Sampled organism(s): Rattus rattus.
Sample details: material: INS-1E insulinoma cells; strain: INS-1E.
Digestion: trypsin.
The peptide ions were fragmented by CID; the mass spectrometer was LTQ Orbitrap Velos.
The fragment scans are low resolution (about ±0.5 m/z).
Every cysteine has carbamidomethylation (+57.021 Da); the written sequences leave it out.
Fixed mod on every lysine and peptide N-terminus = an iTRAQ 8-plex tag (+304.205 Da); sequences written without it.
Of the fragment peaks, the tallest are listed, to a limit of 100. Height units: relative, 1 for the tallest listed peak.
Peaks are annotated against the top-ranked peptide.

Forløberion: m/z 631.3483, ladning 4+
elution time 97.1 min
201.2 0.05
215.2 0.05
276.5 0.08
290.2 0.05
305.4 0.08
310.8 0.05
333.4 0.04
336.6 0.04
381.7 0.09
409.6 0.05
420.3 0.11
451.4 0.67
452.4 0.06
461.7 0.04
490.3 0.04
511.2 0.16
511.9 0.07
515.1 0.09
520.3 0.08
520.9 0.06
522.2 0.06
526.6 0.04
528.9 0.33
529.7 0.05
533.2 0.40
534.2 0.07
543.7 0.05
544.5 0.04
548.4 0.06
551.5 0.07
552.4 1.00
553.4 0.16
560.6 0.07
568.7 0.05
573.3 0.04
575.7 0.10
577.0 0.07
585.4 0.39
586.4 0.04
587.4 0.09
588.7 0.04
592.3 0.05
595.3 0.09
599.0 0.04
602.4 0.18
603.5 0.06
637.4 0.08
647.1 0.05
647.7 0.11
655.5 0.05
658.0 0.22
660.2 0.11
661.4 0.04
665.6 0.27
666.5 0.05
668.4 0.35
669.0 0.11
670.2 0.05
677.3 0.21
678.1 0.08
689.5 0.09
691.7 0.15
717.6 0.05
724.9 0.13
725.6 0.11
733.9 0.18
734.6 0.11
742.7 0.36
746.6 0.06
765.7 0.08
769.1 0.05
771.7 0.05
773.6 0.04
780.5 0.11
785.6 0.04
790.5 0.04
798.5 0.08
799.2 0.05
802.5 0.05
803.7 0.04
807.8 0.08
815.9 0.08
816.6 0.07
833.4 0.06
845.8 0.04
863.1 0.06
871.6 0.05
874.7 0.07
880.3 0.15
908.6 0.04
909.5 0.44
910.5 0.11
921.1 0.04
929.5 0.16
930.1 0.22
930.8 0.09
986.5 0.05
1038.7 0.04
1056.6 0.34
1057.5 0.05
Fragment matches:
m/z 451.4: y1
m/z 552.4: y2
m/z 665.6: y3
m/z 420.3: b1
m/z 780.5: b4
m/z 909.5: b5
m/z 1056.6: b6
m/z 528.9: b6^2+
m/z 585.4: b7^2+
m/z 742.7: b10^2+
m/z 880.3: b12^2+
m/z 929.5: b13^2+
m/z 668.4: y9-18^2+
m/z 724.9: y10-18^2+
m/z 602.4: b3-18
m/z 452.4: y1 iso1
m/z 553.4: y2 iso1
m/z 603.5: b3-18 iso1
m/z 666.5: y3 iso1
m/z 910.5: b5 iso1
m/z 1057.5: b6 iso1
Match: DISCEFLSNIFQVLTK (prob. 0.99)
Mods: only the fixed ones
Precursor mass error: -2.8 ppm
Explained intensity: 48%
From protein: Bq135360 (Saal1, Q7TP01)
Position in protein: 530-545
Observed mass: 2521.364 Da
Residues the ladder does not order: I2-C4, S8-I10, F11-Q12